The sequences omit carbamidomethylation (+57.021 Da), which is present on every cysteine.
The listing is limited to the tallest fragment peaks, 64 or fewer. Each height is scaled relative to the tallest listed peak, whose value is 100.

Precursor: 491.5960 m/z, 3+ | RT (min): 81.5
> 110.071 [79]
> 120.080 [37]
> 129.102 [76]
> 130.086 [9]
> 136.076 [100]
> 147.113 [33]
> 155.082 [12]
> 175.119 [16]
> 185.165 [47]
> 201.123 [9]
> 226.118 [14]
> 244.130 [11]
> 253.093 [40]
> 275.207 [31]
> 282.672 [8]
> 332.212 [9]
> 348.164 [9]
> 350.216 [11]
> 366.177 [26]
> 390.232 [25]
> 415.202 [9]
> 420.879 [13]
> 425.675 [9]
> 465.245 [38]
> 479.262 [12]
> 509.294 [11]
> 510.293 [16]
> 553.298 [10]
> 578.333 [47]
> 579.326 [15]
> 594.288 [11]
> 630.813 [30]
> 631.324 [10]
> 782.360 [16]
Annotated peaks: y1 +K = 147.11, y2 +K = 275.21, y3 +D = 390.23, y4 +Y = 553.30, y6 +DN = 782.36, y10^2 = 630.81, y10^3 = 420.88, b3 +LVH = 350.22, b4 +D = 465.25, b5 +L = 578.33, y1-H2O = 129.10, y1-NH3 = 130.09, b3-H2O = 332.21, a2 = 185.17, DK internal = 244.13, HD internal = 253.09, HDL internal = 366.18, HDLL internal = 479.26, H immonium = 110.07, Y immonium = 136.08
Rank 1: LVHDLLDNYDKK (prob. 99%)
Formula: C66H105N17O21 | Calculated monoisotopic mass: 1471.7671 Da | Mass error: -0.6 ppm | Intensity explained: 78% | Protein's organism: Caenorhabditis elegans | Measured neutral mass: 1471.766 Da

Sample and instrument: The sample originates from Caenorhabditis elegans. The sample: material: whole animals, neuronal proteins labelled by TurboID; genotype: pan-neuronal pkc-1(A160E) gain of function; pan-neuronal TurboID; time: young adult; extract: streptavidin-enriched proteins, total peptides. The proteins were cleaved with trypsin. Spectra were acquired by HCD fragmentation; the instrument was Q Exactive HF.